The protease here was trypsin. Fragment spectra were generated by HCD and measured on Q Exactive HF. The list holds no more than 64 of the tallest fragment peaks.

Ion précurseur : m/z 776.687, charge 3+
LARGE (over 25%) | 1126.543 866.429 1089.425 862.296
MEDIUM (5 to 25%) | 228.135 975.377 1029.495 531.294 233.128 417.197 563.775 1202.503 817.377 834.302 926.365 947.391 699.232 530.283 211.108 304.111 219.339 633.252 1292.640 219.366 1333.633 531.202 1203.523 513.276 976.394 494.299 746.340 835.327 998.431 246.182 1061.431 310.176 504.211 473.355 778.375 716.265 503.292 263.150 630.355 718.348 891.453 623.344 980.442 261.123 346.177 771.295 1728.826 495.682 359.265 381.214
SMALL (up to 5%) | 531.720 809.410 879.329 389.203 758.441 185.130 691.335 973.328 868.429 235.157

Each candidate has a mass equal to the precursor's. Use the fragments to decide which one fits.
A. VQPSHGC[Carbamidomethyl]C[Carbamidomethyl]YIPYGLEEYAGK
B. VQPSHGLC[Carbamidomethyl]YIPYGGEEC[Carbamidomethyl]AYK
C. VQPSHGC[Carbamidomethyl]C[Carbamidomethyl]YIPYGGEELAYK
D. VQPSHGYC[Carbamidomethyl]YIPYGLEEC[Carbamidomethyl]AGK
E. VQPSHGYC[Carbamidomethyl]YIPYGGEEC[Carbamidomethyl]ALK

C

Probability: 99%
Annotation: 211.108 b2-NH3; 228.135 b2; 310.176 y2; 381.214 y3; 494.299 y4; 504.211 PYGGE internal; 563.775 y10²⁺; 623.344 y5; 633.252 PYGGEE internal; 699.232 PSHGC[Carbamidomethyl]C[Carbamidomethyl] internal; 809.410 y7; 866.429 y8; 926.365 b8; 1029.495 y9; 1061.431 a9; 1089.425 b9; 1126.543 y10; 1202.503 b10